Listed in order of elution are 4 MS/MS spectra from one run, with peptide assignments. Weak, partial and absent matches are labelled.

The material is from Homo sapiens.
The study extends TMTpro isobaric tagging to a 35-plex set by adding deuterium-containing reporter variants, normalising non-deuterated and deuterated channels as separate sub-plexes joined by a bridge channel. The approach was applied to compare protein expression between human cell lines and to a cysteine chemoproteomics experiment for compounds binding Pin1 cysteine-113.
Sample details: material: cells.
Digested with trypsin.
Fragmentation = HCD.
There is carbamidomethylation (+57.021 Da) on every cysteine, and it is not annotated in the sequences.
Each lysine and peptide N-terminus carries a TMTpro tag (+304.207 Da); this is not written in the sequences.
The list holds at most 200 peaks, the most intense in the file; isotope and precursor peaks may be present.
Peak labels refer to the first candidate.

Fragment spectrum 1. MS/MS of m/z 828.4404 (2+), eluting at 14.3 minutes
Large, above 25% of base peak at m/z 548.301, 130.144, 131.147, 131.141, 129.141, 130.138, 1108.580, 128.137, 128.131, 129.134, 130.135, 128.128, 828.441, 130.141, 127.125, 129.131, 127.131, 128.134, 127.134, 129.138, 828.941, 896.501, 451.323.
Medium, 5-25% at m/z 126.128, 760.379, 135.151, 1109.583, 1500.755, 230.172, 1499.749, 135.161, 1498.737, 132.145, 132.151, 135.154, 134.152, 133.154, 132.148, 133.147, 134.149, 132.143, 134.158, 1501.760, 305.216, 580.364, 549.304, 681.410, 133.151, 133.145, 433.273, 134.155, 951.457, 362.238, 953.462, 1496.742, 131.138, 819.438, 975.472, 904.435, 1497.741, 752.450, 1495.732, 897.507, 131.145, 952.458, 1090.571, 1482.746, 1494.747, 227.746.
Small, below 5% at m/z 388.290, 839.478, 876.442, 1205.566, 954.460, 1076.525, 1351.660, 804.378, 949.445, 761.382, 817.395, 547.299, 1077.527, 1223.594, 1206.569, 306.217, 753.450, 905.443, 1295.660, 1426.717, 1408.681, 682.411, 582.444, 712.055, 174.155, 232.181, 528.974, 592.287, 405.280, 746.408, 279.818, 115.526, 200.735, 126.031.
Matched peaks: y1 +K 451.323; y2 +E 580.364; y3 +T 681.410; y4 +A 752.450; y5 +S 839.478; y6 +G 896.501; y8 +PD 1108.580; y9 +D 1223.594; b1 +G 362.238; b2 +A 433.273; b3 +D 548.301; b5 +PD 760.379; b6 +G 817.395; b7 +S 904.435; b8 +A 975.472; b9 +T 1076.525; b10 +E 1205.566; y8-H2O 1090.571; a2 405.280; a7 876.442; precursor-H2O++ 819.438; precursor++ 828.441; tag ion 305.216; tag reporter 126.128; tag reporter 127.125; tag reporter 127.131; tag reporter 127.134; tag reporter 128.128; tag reporter 128.131; tag reporter 128.134; tag reporter 128.137; tag reporter 129.131; tag reporter 129.134; tag reporter 129.138; tag reporter 129.141; tag reporter 130.135; tag reporter 130.138; tag reporter 130.141; tag reporter 130.144; tag reporter 131.138; tag reporter 131.141; tag reporter 131.145; tag reporter 131.147; tag reporter 132.143; tag reporter 132.145; tag reporter 132.148; tag reporter 132.151; tag reporter 133.145; tag reporter 133.147; tag reporter 133.151; tag reporter 133.154; tag reporter 134.149; tag reporter 134.152; tag reporter 134.155; tag reporter 134.158; tag reporter 135.151; tag reporter 135.154; tag reporter 135.161; tag ion isotope 306.217; b3 isotope 549.304; y3 isotope 682.411; y4 isotope 753.450; b5 isotope 761.382; precursor++ isotope 828.941; y6 isotope 897.507; b7 isotope 905.443; b9 isotope 1077.527; y8 isotope 1109.583; b10 isotope 1206.569
Ranked matches: {"GADPDGSATEK": 0.99}

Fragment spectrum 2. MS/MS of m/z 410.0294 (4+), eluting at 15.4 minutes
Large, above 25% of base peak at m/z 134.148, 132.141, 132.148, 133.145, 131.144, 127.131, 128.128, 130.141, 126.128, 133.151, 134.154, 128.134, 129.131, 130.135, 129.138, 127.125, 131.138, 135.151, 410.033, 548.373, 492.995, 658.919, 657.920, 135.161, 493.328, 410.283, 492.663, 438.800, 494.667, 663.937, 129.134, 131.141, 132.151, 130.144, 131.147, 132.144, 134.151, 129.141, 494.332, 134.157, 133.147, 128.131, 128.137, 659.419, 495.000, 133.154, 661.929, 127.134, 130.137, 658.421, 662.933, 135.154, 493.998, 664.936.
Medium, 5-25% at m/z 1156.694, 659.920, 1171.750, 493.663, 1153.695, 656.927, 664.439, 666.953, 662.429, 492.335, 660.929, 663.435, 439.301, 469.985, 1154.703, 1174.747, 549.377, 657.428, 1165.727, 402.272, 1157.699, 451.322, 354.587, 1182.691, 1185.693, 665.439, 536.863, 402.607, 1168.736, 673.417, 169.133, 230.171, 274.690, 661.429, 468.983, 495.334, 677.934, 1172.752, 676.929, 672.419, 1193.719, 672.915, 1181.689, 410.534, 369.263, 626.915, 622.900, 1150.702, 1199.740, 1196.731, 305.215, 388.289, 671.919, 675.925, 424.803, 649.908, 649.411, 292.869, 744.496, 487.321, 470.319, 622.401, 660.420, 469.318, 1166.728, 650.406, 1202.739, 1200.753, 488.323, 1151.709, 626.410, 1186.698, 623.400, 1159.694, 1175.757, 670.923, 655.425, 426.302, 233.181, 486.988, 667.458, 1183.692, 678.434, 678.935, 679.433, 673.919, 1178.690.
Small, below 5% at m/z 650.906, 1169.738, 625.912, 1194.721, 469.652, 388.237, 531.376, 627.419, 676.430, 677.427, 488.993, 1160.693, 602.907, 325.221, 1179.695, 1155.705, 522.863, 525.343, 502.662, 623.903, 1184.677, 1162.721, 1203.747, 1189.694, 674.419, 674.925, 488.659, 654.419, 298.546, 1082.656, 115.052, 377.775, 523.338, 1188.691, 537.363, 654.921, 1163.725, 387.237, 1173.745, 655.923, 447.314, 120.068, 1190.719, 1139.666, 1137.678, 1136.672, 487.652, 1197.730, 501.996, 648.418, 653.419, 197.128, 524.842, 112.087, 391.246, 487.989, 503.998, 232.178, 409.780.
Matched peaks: y1 +K 451.322; y2 +P 548.373; y2++ 274.690; y5++ +ALA 402.272; b1++ +K 369.263; b5-NH3++ 536.863; precursor++++ 410.033; tag ion 305.215; tag reporter 126.128; tag reporter 127.125; tag reporter 127.131; tag reporter 127.134; tag reporter 128.128; tag reporter 128.131; tag reporter 128.134; tag reporter 128.137; tag reporter 129.131; tag reporter 129.134; tag reporter 129.138; tag reporter 129.141; tag reporter 130.135; tag reporter 130.137; tag reporter 130.141; tag reporter 130.144; tag reporter 131.138; tag reporter 131.141; tag reporter 131.144; tag reporter 131.147; tag reporter 132.141; tag reporter 132.144; tag reporter 132.148; tag reporter 132.151; tag reporter 133.145; tag reporter 133.147; tag reporter 133.151; tag reporter 133.154; tag reporter 134.148; tag reporter 134.151; tag reporter 134.154; tag reporter 134.157; tag reporter 135.151; tag reporter 135.154; tag reporter 135.161; precursor++++ isotope 410.283; precursor++++ 2nd isotope 410.534; b5-NH3++ isotope 537.363; y2 isotope 549.377
Ranked matches: {"KPALAPK": 0.30, "KPAIAPK": 0.30, "PAKALPK": 0.05}

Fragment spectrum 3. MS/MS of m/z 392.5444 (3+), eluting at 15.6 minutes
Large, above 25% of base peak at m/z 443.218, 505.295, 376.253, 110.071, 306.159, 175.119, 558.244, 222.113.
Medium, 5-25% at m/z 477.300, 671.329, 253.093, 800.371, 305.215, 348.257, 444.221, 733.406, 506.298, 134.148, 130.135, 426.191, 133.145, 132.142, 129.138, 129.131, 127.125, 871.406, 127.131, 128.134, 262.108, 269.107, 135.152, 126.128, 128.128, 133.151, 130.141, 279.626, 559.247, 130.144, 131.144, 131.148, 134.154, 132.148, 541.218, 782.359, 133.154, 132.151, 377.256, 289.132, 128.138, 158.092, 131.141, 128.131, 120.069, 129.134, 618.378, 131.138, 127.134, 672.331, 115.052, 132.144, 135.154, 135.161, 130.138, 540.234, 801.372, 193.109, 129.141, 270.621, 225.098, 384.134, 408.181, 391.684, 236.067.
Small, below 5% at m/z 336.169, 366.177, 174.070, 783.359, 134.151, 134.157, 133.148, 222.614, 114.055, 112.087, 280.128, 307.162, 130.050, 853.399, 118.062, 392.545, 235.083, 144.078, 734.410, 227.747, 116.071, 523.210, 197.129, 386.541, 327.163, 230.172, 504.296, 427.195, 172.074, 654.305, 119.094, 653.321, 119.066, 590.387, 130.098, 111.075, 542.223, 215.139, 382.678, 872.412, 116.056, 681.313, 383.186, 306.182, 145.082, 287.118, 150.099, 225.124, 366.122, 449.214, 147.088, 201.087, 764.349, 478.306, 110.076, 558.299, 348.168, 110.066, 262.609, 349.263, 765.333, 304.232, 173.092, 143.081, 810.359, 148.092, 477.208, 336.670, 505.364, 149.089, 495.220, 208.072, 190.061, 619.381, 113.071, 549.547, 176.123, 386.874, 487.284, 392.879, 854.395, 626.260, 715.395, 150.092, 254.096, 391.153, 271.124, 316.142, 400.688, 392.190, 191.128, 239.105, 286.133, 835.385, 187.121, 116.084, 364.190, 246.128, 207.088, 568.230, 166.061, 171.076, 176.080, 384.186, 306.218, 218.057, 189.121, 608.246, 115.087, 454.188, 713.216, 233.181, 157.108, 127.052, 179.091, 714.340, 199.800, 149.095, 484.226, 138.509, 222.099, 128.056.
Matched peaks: y1 +R 175.119; y2 +M 306.159; y3 +H 443.218; y3++ 222.113; y4 +D 558.244; y4++ 279.626; y5 +L 671.329; y5++ 336.169; y6 +E 800.371; y6++ 400.688; b1 +A 376.253; b2 +E 505.295; b3 +L 618.378; b4 +D 733.406; y1-H2O 157.108; y1-NH3 158.092; y2-NH3 289.132; y3-NH3 426.191; y4-H2O 540.234; y4-NH3 541.218; y4-H2O++ 270.621; y5-H2O 653.321; y5-NH3 654.305; y5-H2O++ 327.163; y6-H2O 782.359; b2-H2O 487.284; b4-H2O 715.395; a1 348.257; a2 477.300; a3 590.387; precursor-H2O+++ 386.541; precursor+++ 392.545; internal DH-CO 225.098; internal DH 253.093; internal HM 269.107; internal LDH 366.177; internal DHM 384.134; internal ELDH 495.220; imm H 110.071; imm R-NH3 112.087; tag ion 305.215; tag reporter 126.128; tag reporter 127.125; tag reporter 127.131; tag reporter 127.134; tag reporter 128.128; tag reporter 128.131; tag reporter 128.134; tag reporter 128.138; tag reporter 129.131; tag reporter 129.134; tag reporter 129.138; tag reporter 129.141; tag reporter 130.135; tag reporter 130.138; tag reporter 130.141; tag reporter 130.144; tag reporter 131.138; tag reporter 131.141; tag reporter 131.144; tag reporter 131.148; tag reporter 132.142; tag reporter 132.144; tag reporter 132.148; tag reporter 132.151; tag reporter 133.145; tag reporter 133.148; tag reporter 133.151; tag reporter 133.154; tag reporter 134.148; tag reporter 134.151; tag reporter 134.154; tag reporter 134.157; tag reporter 135.152; tag reporter 135.154; tag reporter 135.161; imm H isotope 111.075; y1 isotope 176.123; y3++ isotope 222.614; internal DH isotope 254.096; y4-H2O++ isotope 271.124; y4++ isotope 280.128; tag ion isotope 306.218; y2 isotope 307.162; y5++ isotope 336.670; a1 isotope 349.263; b1 isotope 377.256; precursor-H2O+++ isotope 386.874; precursor+++ isotope 392.879; y3-NH3 isotope 427.195; y3 isotope 444.221; a2 isotope 478.306; b2 isotope 506.298; y4-NH3 isotope 542.223; y4 isotope 559.247; b3 isotope 619.381; y5 isotope 672.331; b4 isotope 734.410; y6-H2O isotope 783.359; y6 isotope 801.372
Ranked matches: {"AELDHMR": 0.99}

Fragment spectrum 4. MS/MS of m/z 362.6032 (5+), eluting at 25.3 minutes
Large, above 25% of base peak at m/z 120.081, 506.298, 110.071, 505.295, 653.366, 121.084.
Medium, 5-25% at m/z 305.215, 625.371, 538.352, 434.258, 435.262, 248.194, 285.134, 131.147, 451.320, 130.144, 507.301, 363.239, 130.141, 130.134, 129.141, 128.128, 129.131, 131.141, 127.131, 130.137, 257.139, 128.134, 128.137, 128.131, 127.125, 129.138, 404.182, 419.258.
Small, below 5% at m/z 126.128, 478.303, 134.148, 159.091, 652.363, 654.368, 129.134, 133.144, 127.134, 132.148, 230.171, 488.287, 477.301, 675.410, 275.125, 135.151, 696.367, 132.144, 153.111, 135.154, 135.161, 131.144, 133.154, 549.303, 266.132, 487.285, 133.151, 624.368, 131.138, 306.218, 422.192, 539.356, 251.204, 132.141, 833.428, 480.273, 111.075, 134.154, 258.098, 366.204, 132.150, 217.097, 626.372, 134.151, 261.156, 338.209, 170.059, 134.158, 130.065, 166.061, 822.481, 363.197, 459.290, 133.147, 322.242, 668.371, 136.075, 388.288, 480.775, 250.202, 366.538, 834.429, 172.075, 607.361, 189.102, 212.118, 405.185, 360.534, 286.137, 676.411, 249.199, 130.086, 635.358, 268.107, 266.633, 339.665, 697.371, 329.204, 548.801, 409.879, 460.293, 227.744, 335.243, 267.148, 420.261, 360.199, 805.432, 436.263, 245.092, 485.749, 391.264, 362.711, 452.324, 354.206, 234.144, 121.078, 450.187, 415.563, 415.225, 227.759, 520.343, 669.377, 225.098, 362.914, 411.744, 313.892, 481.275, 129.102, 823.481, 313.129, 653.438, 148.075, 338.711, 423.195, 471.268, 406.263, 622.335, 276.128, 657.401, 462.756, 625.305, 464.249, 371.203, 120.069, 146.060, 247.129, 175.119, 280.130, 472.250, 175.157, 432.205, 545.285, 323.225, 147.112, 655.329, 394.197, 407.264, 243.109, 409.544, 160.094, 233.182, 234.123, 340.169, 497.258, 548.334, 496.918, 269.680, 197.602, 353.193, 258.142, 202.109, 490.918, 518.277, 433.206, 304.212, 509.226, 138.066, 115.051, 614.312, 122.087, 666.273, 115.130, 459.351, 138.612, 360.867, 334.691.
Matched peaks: y1 +K 451.320; y2 +S 538.352; y2++ 269.680; y3 +H 675.410; y3++ 338.209; y4 +F 822.481; y4++ 411.744; y5++ +H 480.273; y6++ +H 548.801; y6+++ 366.204; y7++ +F 622.335; y7+++ 415.225; y8+++ +F 464.249; b1 +N 419.258; y2-H2O 520.343; y3-H2O 657.401; y3-H2O++ 329.204; y5-H2O++ 471.268; b2-NH3 549.303; b3-NH3 696.367; b4-NH3 833.428; b5-NH3++ 485.749; a1 391.264; internal FHH 422.192; internal FFH 432.205; internal HFHS 509.226; imm H 110.071; imm F 120.081; tag ion 305.215; tag reporter 126.128; tag reporter 127.125; tag reporter 127.131; tag reporter 127.134; tag reporter 128.128; tag reporter 128.131; tag reporter 128.134; tag reporter 128.137; tag reporter 129.131; tag reporter 129.134; tag reporter 129.138; tag reporter 129.141; tag reporter 130.134; tag reporter 130.137; tag reporter 130.141; tag reporter 130.144; tag reporter 131.138; tag reporter 131.141; tag reporter 131.144; tag reporter 131.147; tag reporter 132.141; tag reporter 132.144; tag reporter 132.148; tag reporter 132.150; tag reporter 133.144; tag reporter 133.147; tag reporter 133.151; tag reporter 133.154; tag reporter 134.148; tag reporter 134.151; tag reporter 134.154; tag reporter 134.158; tag reporter 135.151; tag reporter 135.154; tag reporter 135.161; imm H isotope 111.075; imm F isotope 121.084; imm F 2nd isotope 122.087; tag ion isotope 306.218; y3++ isotope 338.711; y6+++ isotope 366.538; y7+++ isotope 415.563; b1 isotope 420.261; internal FHH isotope 423.195; y1 isotope 452.324; y5++ isotope 480.775; y5++ 2nd isotope 481.275; y2 isotope 539.356; y3 isotope 676.411; b3-NH3 isotope 697.371; y4 isotope 823.481; b4-NH3 isotope 834.429
Ranked matches: {"NFFHHFHSK": 0.99}